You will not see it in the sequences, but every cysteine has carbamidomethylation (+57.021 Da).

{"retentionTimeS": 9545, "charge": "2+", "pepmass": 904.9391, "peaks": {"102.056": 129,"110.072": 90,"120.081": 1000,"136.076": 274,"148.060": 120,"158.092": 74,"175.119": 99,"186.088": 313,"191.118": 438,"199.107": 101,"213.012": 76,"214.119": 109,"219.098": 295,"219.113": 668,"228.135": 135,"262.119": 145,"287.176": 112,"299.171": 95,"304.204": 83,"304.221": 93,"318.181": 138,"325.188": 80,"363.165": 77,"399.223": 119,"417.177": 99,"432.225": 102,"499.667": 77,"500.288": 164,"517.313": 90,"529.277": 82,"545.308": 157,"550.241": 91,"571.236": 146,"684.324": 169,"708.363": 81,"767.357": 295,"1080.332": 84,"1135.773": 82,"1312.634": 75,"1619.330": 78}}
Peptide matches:
1. AFVNLPTENELTFNAE (90%)
Mods: none; Formula: C81H121N19O28; Theoretical neutral mass: 1807.8628 Da; Error: +0.4 ppm; Matched intensity: 68%; Bonds covered: 6 of 15; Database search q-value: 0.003; Source protein: Nck-associated protein 1 (NCKAP1, Q9Y2A7); Location: 813-828; Organism: Homo sapiens; Stretches of unproven order: A1-F2, P6-N14
Fragment assignments: 148.060 -> y1 | 219.098 -> y2 | 219.113 -> b2 | 318.181 -> b3 | 432.225 -> b4 | 545.308 -> b5 | 1312.634 -> b12-NH3 | 191.118 -> a2 | 517.313 -> a5 | 158.092 -> internal NA-CO | 186.088 -> internal NA | 199.107 -> internal PT | 214.119 -> internal VN | 228.135 -> internal NL | 262.119 -> internal FN | 325.188 -> internal NLP | 363.165 -> internal TFN | 571.236 -> internal PTENE | 684.324 -> internal PTENEL | 102.056 -> Imm-E | 120.081 -> Imm-F

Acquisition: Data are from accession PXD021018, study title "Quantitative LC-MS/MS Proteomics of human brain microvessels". Organism of origin: Homo sapiens. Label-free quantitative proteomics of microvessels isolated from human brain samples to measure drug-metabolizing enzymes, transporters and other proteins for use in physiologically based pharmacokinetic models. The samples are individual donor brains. Experimental condition: material: brain microvessels; extract: tryptic peptides (FASP). The peptides result from digestion with trypsin. Instrument: Q Exactive HF, HCD.